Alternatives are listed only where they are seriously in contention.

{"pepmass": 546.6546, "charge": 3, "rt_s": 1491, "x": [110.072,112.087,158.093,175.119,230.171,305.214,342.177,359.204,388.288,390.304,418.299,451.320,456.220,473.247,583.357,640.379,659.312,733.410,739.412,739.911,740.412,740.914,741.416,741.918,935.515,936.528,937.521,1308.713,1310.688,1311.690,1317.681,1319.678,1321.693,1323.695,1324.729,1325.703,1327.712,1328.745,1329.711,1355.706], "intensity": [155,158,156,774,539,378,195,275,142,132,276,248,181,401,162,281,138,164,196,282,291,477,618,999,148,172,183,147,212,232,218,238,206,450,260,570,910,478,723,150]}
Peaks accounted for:
| m/z | ion |
|---|---|
| 175.119 | y1 |
| 359.204 | y3 |
| 473.247 | y4 |
| 659.312 | y6 |
| 418.299 | b1 |
| 583.357 | b5^2 |
| 640.379 | b6^2 |
| 158.093 | y1-NH3 |
| 342.177 | y3-NH3 |
| 456.220 | y4-NH3 |
| 390.304 | a1 |
| 112.087 | imm. R-NH3 |
| 305.214 | tag ion |
Ranking: {"[+304.2071]-IEK[+304.2071]GENPSR": "near certain"}
Mods: a TMTpro tag on the N-terminus and a TMTpro tag on K3 | Theoretical neutral mass: 1636.9394 Da | Share of listed intensity explained: 27% | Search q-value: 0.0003 | Measured neutral mass: 1636.942 Da

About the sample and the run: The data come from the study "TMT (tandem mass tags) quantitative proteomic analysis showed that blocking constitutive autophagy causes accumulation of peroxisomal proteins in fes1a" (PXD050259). Derived from Arabidopsis thaliana. Experimental condition: material: seedlings; medium: MS solid medium. The protease used was trypsin. Acquisition: HCD on Q Exactive HF.